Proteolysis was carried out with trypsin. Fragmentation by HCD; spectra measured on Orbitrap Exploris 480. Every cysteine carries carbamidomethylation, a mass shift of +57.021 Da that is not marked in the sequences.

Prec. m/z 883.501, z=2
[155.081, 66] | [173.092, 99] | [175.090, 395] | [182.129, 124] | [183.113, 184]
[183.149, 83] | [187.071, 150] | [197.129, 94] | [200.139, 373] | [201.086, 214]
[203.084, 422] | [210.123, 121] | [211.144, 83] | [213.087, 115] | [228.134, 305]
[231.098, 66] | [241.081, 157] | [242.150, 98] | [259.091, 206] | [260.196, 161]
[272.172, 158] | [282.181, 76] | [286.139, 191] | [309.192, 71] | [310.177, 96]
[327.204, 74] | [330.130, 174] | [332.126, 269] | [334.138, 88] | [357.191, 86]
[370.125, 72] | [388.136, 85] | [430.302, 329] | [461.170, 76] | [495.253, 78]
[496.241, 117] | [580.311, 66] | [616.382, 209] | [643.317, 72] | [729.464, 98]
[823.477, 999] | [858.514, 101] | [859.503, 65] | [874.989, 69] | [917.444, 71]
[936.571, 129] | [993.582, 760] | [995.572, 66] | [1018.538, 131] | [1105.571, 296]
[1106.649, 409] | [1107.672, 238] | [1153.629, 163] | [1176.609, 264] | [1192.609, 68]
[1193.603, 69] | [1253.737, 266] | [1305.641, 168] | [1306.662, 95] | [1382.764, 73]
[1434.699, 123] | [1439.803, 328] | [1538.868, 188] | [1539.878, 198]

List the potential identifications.
QVVGEFLGLPAAAAAVPR
Probability correct: 0.99
Also possible: none

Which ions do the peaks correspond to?
183.149 (int. LP-CO) | 187.071 (int. GE) | 197.129 (int. VP) | 200.139 (a2) | 210.123 (b2-H2O) | 211.144 (int. LP) | 228.134 (b2) | 242.150 (int. AAV) | 272.172 (y2) | 282.181 (int. LPA) | 286.139 (int. VGE) | 309.192 (b3-H2O) | 310.177 (b3-NH3) | 327.204 (b3) | 334.138 (int. GEF) | 495.253 (b5-H2O) | 496.241 (b5-NH3) | 643.317 (b6-NH3) | 823.477 (y9) | 874.989 (precursor-NH3^2+) | 936.571 (y10) | 993.582 (y11) | 1253.737 (y13) | 1382.764 (y14) | 1439.803 (y15) | 1538.868 (y16) | 1539.878 (y16 iso1)
Apparently also in the isolation window: MAEEEASCELWGLLK (2+), giving 203.084 (b2) | 260.196 (y2) | 332.126 (b3) | 430.302 (y4) | 461.170 (b4) | 616.382 (y5) | 729.464 (y6) | 858.514 (y7) | 1018.538 (y8) | 1105.571 (y9) | 1176.609 (y10) | 1434.699 (y12)